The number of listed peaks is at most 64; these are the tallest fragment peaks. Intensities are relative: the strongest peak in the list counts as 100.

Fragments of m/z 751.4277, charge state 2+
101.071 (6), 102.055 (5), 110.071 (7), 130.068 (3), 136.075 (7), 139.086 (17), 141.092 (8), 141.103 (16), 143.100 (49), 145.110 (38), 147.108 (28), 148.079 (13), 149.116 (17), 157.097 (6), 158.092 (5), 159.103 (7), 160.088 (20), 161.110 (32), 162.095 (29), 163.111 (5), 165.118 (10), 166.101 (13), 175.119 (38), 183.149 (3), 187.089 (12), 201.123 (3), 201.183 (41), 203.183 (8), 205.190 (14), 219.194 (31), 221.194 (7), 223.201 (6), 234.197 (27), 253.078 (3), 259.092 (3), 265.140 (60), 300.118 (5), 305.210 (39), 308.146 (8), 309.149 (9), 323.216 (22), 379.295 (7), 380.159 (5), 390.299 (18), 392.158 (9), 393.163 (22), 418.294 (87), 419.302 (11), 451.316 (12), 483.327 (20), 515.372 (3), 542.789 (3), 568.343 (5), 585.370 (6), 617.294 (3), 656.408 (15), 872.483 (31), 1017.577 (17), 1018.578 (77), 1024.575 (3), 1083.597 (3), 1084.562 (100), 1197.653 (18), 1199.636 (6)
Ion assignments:
m/z 102.06: immonium E
m/z 158.09: y1-NH3+
m/z 175.12: y1+
m/z 300.12: int. PDS
m/z 305.21: cleaved tag
m/z 390.30: a1+
m/z 418.29: b1+
m/z 542.79: y10++
m/z 568.34: y5-NH3+
m/z 585.37: y5+
m/z 656.41: y6+
m/z 872.48: y8+
m/z 1084.56: y10+
Match: (itraq8)-IPDSEAPISLR
Estimated confidence: 99%
Next best: none found
PTMs: an iTRAQ 8-plex tag on the N-terminus; Theoretical neutral mass: 1500.8455 Da; Mass error: -3.1 ppm; Matched intensity: 31%; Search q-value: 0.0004; Protein: Intersectin-1 (A0A3Q1HZS5); Location: 714-724; Observed mass: 1500.841 Da; Residues the ladder does not order: P2-D3, S4-E5, P7-L10

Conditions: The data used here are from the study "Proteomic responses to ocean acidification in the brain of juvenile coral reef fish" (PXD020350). Taxonomy: Acanthochromis polyacanthus. Peptides were produced with trypsin as the protease. The instrument was Q Exactive HF.